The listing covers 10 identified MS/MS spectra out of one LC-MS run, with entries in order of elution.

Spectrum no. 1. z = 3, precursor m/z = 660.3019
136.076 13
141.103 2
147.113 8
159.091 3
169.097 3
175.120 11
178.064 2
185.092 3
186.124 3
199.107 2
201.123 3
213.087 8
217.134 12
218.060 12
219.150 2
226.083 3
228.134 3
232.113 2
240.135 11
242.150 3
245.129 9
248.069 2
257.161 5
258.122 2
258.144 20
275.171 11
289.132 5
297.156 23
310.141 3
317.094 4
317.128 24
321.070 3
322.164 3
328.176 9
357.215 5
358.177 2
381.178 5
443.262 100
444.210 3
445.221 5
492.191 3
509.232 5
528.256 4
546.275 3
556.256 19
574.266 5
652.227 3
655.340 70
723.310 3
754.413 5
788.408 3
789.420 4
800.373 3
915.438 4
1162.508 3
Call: EKC(+57.02)GVPFSC(+57.02)C(+57.02)VPDPAQK (90%)
Theoretical neutral mass: 1977.8747 Da; Residues the ladder does not order: E1-K2, C3-V5, P6-C10, P12-D13, P14-A15
Ions assigned: 147.113 -> y1; 275.171 -> y2; 443.262 -> y4; 655.340 -> y6; 328.176 -> y6^2; 754.413 -> y7; 258.144 -> b2; 574.266 -> b5; 257.161 -> y2-H2O; 240.135 -> b2-H2O; 556.256 -> b5-H2O; 800.373 -> b7-H2O; 444.210 -> b8-H2O^2; 546.275 -> a5; 141.103 -> int PA-CO; 169.097 -> int PA; 185.092 -> int PD-CO; 213.087 -> int PD; 217.134 -> int PF-CO; 218.060 -> int C(+57.02)G; 245.129 -> int PF; 248.069 -> int SC(+57.02); 289.132 -> int KC(+57.02); 297.156 -> int PAQ; 310.141 -> int PDP; 317.128 -> int C(+57.02)GV; 321.070 -> int C(+57.02)C(+57.02); 381.178 -> int PDPA; 445.221 -> int KC(+57.02)GV; 492.191 -> int PFSC(+57.02); 652.227 -> int PFSC(+57.02)C(+57.02)

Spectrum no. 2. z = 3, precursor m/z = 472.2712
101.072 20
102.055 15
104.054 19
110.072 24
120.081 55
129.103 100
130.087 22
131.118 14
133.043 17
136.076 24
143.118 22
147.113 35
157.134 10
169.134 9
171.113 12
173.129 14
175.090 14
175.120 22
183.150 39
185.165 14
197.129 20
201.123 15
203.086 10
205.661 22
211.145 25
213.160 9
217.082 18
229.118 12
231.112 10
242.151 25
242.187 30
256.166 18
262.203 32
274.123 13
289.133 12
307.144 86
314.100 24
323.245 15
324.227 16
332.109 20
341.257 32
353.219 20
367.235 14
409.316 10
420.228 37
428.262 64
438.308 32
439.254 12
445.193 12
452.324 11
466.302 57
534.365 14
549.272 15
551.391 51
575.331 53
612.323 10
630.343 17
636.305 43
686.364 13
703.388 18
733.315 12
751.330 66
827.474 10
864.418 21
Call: LKVPIIDSELC(+57.02)K (99%)
Theoretical neutral mass: 1413.7901 Da; Residues the ladder does not order: L1-K2
Ions assigned: 147.113 -> y1; 307.144 -> y2; 420.228 -> y3; 549.272 -> y4; 636.305 -> y5; 751.330 -> y6; 864.418 -> y7; 242.187 -> b2; 341.257 -> b3; 438.308 -> b4; 551.391 -> b5; 129.103 -> y1-H2O; 130.087 -> y1-NH3; 289.133 -> y2-H2O; 733.315 -> y6-H2O; 323.245 -> b3-H2O; 324.227 -> b3-NH3; 211.145 -> b4-NH3^2; 534.365 -> b5-NH3; 314.100 -> int DSE-H2O; 332.109 -> int DSE; 439.254 -> int PIID; 445.193 -> int IDSE; 102.055 -> imm. E; 133.043 -> imm. C(cam)

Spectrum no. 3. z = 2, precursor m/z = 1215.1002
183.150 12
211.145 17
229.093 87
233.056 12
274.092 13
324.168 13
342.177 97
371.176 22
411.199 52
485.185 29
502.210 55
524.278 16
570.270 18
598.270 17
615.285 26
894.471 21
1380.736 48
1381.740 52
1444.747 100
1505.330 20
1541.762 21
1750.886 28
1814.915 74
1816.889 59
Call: NNLC(+57.02)LPIC(+57.02)PPNIESM(+15.99)EILGTK (90%)
Theoretical neutral mass: 2428.1800 Da; Residues the ladder does not order: P6-C8, P9-E13, S14-K21
Ions assigned: 894.471 -> y8; 1444.747 -> y13; 1814.915 -> y16; 229.093 -> b2; 342.177 -> b3; 502.210 -> b4; 615.285 -> b5; 1380.736 -> y13-CH4SO; 324.168 -> b3-H2O; 485.185 -> b4-NH3; 598.270 -> b5-NH3; 183.150 -> int LP-CO; 211.145 -> int LP; 371.176 -> int C(+57.02)LP; 1381.740 -> y13-CH4SO 13C

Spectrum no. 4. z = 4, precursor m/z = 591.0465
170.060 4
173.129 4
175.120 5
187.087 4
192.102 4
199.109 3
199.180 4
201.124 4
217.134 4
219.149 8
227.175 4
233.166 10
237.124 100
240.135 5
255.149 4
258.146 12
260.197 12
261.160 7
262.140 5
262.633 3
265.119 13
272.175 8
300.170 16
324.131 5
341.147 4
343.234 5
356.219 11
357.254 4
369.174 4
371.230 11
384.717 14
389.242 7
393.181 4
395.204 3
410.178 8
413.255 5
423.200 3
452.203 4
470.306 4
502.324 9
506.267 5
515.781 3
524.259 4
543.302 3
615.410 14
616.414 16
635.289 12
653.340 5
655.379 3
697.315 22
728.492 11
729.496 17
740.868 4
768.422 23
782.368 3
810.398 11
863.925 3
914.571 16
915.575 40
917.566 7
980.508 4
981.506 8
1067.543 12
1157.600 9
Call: TGHGGPQFVADHPFLFFIMDK (90%)
Theoretical neutral mass: 2360.1412 Da; Residues the ladder does not order: T1-G5, P6-Q7, A10-H12, P13-F16, D20-K21
Ions assigned: 262.140 -> y2; 393.181 -> y3; 506.267 -> y4; 653.340 -> y5; 1157.600 -> y9; 740.868 -> y12^2; 863.925 -> y14^2; 410.178 -> b5; 635.289 -> b7; 782.368 -> b8

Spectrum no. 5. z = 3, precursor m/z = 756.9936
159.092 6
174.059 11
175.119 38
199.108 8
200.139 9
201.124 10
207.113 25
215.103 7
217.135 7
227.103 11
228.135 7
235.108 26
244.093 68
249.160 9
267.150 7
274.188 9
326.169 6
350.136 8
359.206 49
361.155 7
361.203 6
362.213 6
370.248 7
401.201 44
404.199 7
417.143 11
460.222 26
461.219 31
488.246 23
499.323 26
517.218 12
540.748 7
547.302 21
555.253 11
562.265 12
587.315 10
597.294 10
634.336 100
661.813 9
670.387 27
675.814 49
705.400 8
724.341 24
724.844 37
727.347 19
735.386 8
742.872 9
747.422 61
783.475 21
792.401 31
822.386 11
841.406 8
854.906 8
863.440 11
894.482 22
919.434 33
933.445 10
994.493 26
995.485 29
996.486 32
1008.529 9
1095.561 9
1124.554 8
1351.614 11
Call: YADESGNM(+15.99)DFDNFISC(+57.02)LVR (99%)
Theoretical neutral mass: 2267.9463 Da; Residues the ladder does not order: Y1-A2, E4-D11, C16-L17
Ions assigned: 175.119 -> y1; 274.188 -> y2; 547.302 -> y4; 634.336 -> y5; 747.422 -> y6; 894.482 -> y7; 1008.529 -> y8; 235.108 -> b2; 350.136 -> b3; 370.248 -> y3-NH3; 207.113 -> a2; 361.155 -> int ISC(+57.02); 460.222 -> int SC(+57.02)LV

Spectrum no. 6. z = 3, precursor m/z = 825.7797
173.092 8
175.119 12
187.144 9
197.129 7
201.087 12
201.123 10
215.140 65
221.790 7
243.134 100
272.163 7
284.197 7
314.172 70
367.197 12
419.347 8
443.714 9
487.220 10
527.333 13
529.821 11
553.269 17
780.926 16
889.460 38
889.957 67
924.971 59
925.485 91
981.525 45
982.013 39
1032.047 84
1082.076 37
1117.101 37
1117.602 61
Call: LEAVTLASMLMEENFLRPVGVR (90%)
Theoretical neutral mass: 2474.3025 Da; Residues the ladder does not order: L1-E2, S8-R17, P18-V21
Ions assigned: 175.119 -> y1; 527.333 -> y5; 889.460 -> y15^2; 924.971 -> y16^2; 981.525 -> y17^2; 1032.047 -> y18^2; 1117.101 -> y20^2; 243.134 -> b2; 314.172 -> b3; 215.140 -> a2; 173.092 -> int EA-CO; 197.129 -> int PV; 201.087 -> int EA; 201.123 -> int VT; 272.163 -> int AVT; 889.957 -> y15^2 13C; 1117.602 -> y20^2 13C

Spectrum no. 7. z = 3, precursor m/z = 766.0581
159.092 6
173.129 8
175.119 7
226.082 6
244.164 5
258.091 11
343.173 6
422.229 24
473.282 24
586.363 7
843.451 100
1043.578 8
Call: GMYGIENEVFLSLPC(+57.02)ILNAR (90%)
Theoretical neutral mass: 2295.1392 Da; Residues the ladder does not order: G1-L13, P14-C15, L17-A19
Ions assigned: 175.119 -> y1; 473.282 -> y4; 586.363 -> y5; 843.451 -> y7; 422.229 -> y7^2; 343.173 -> y3-NH3; 258.091 -> int PC(+57.02)

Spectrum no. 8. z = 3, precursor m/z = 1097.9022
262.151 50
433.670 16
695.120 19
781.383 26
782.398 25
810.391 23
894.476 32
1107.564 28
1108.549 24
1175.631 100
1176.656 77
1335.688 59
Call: HFGLGPNSPISPDLFTYLC(+57.02)PALLYQIDSR (90%)
Theoretical neutral mass: 3290.6434 Da; Residues the ladder does not order: H1-S8, P9-S11, P12-L18, P20-L22, Y24-D27, S28-R29
Ions assigned: 262.151 -> y2; 781.383 -> y6; 894.476 -> y7; 1175.631 -> y10; 1335.688 -> y11; 810.391 -> b8; 1107.564 -> b11; 782.398 -> a8

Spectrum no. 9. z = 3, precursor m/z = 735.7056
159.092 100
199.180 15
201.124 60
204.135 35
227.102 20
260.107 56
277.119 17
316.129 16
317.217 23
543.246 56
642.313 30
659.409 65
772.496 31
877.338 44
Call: VC(+57.02)FEDPEWEQLITQLLGK (90%)
Theoretical neutral mass: 2204.0824 Da; Residues the ladder does not order: V1-C2, F3-E7, W8-L11, T13-L15, G17-K18
Ions assigned: 204.135 -> y2; 317.217 -> y3; 659.409 -> y6; 772.496 -> y7; 260.107 -> b2; 877.338 -> b7; 227.102 -> int PE; 277.119 -> int FE; 316.129 -> int EW; 159.092 -> imm. W

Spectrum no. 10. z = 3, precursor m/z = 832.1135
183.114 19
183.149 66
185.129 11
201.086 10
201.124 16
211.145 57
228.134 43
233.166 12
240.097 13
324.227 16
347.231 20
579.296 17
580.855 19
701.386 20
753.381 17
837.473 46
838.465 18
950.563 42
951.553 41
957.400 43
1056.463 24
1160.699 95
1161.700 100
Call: QVWDSEETVFLPLLTEFLSIK (90%)
Theoretical neutral mass: 2493.3043 Da; Residues the ladder does not order: Q1-V2, W3-L11, P12-L13, T15-L18, S19-K21
Ions assigned: 347.231 -> y3; 837.473 -> y7; 950.563 -> y8; 1160.699 -> y10; 580.855 -> y10^2; 228.134 -> b2; 957.400 -> b8-H2O; 1056.463 -> b9-H2O; 183.114 -> int TV-H2O; 183.149 -> int LP-CO; 201.124 -> int TV; 211.145 -> int LP; 701.386 -> int PLLTEF; 1161.700 -> y10 13C

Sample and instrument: Taxon: Mus musculus. EVs isolated from conditioned media of GAN-KP cells; proteins analysed by LC-MS/MS on a Q Exactive and searched against SwissProt Mus musculus. Sample conditions: strain: GAN-KP gastric cancer cells; material: extracellular vesicles from conditioned medium. Cleavage enzyme: trypsin. Note that the instrument was Q Exactive.